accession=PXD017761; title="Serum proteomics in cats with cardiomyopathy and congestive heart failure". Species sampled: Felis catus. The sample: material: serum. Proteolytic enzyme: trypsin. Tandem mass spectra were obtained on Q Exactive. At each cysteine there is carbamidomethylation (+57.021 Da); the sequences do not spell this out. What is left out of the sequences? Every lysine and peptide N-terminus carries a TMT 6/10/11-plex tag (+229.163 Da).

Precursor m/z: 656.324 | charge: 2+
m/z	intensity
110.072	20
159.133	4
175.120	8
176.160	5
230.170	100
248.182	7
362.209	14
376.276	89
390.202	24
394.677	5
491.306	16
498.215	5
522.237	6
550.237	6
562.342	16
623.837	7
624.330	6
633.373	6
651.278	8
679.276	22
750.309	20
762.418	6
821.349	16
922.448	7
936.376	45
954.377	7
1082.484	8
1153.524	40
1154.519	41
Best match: CCEAADK, probability 0.99
Chemical formula: C47[13C]8H92N12[15N]2O18S2; Intensity explained: 71%; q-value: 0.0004; From protein: Albumin (ALB, P49064)
Peak labels: 230.170 tag ion, 362.209 a1, 376.276 y1, 390.202 b1, 491.306 y2, 522.237 a2, 550.237 b2, 562.342 y3, 633.373 y4, 651.278 a3, 679.276 b3, 750.309 b4, 762.418 y5, 821.349 b5, 922.448 y6, 936.376 b6